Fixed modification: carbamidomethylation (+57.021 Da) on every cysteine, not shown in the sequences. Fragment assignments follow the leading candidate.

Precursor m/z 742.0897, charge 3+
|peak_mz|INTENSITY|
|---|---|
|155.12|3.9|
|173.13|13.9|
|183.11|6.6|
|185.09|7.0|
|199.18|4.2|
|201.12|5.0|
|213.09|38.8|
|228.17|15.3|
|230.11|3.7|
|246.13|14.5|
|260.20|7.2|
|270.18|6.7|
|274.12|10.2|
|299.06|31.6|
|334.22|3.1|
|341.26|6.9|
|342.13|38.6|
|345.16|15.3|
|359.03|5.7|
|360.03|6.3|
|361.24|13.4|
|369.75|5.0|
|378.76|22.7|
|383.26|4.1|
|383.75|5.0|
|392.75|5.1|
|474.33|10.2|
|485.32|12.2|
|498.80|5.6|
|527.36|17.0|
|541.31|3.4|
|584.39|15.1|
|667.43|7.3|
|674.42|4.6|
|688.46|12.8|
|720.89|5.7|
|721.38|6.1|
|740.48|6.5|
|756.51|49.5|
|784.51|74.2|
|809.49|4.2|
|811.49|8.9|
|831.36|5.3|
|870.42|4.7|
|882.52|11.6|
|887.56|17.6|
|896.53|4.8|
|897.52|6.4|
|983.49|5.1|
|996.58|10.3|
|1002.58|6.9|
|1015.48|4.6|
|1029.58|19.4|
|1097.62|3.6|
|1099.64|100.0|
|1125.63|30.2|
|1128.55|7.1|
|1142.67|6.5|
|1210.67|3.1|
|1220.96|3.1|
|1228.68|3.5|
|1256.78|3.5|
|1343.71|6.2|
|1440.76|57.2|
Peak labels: 173.13 is internal SI-CO; 183.11 is internal SI-H2O; 185.09 is internal PD-CO; 201.12 is internal SI; 213.09 is internal PD; 228.17 is internal KV; 230.11 is internal QT; 260.20 is y2; 334.22 is b6-H2O++; 341.26 is internal IKV; 342.13 is internal PDE; 361.24 is y3; 383.75 is b7-H2O++; 392.75 is b7++; 474.33 is y4; 485.32 is b4; 498.80 is b9++; 584.39 is b5; 667.43 is b6-H2O; 688.46 is y6; 720.89 is y13++; 756.51 is a7; 784.51 is b7; 887.56 is y8; 996.58 is b9; 1002.58 is y9; 1099.64 is y10; 1125.63 is b10; 1210.67 is y11-H2O; 1228.68 is y11; 1343.71 is y12; 1440.76 is y13
Sequence: RSIKVTVPDEPDAQTLLTLK
How sure: confident
Molecular formula: C98H170N26O32; Theoretical neutral mass: 2223.2474 Da; Intensity explained: 69%; Backbone bonds with an ion: 12 of 19; Source protein: Multifunctional fusion protein (rpoA, A0A060HJ87); Protein positions: 1127-1146; Protein's organism: Nitrososphaera viennensis; Neutral mass: 2223.247 Da; Order taken from the database: R1-K4, T6-V7, A13-Q14, T15-L16, L19-K20

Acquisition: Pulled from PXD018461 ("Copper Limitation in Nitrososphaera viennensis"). Taxon: Nitrososphaera viennensis EN76. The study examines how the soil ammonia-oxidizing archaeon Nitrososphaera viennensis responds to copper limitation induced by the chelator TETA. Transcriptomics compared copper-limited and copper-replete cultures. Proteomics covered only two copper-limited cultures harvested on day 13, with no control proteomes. Sample conditions: strain: EN76; material: cells; treatment: copper limitation (TETA chelator); time: 13 days; extract: TRIzol protein extract. Digest: trypsin. The peptides were measured on Q Exactive Plus. Charge deconvolution was applied to those fragments whose charge was readable.